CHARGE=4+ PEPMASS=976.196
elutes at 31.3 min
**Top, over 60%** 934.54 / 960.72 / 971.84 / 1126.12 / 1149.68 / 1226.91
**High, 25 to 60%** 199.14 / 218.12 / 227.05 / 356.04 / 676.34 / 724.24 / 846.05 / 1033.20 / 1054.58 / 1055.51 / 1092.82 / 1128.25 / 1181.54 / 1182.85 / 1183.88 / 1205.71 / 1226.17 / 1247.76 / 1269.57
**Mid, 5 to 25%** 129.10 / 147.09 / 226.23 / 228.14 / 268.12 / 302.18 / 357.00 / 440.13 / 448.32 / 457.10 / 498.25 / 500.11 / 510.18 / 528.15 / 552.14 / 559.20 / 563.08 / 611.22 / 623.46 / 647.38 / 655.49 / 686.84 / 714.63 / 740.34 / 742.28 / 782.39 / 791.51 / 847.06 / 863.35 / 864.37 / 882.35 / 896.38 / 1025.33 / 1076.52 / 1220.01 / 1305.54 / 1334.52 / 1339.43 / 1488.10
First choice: PEETATLSTGTEKTEDTATAPSTSADKADGM(ox)DIDTEAK
Match confidence: near certain, 98%
PTMs: oxidation on M31
Molecular formula: C157H257N41O72S
Calculated monoisotopic mass: 3900.7430 Da
Matched intensity: 42%
Precursor neutral mass: 3900.755 Da
Fragment annotation: y1 at 147.09, y2 at 218.12, y4 at 448.32, y6 at 676.34, y9(2+) at 498.25, y11 at 1181.54, y12(2+) at 655.49, y18(2+) at 934.54, y30(3+) at 1025.33, y35(3+) at 1182.85, y36(3+) at 1226.17, b2 at 227.05, b3 at 356.04, b4 at 457.10, b5 at 528.15, b7 at 742.28, b16(2+) at 846.05, b17(2+) at 896.38, y1-H2O at 129.10, b5-H2O at 510.18, b6-H2O at 611.22, a2 at 199.14, b7-H2O or b14(2+) at 724.24, precursor-H2O(4+) at 971.84

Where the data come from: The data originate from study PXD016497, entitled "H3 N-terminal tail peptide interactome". The sample was sourced from Xenopus laevis. Sample details: material: egg extract; extract: biotinylated H3.3 N-terminal tail peptide pull-down, streptavidin beads. Enzyme used for proteolysis: trypsin. Fragmentation was carried out by HCD, with Orbitrap Fusion as the instrument. Fragment masses are of low resolution, good to about 0.5 m/z.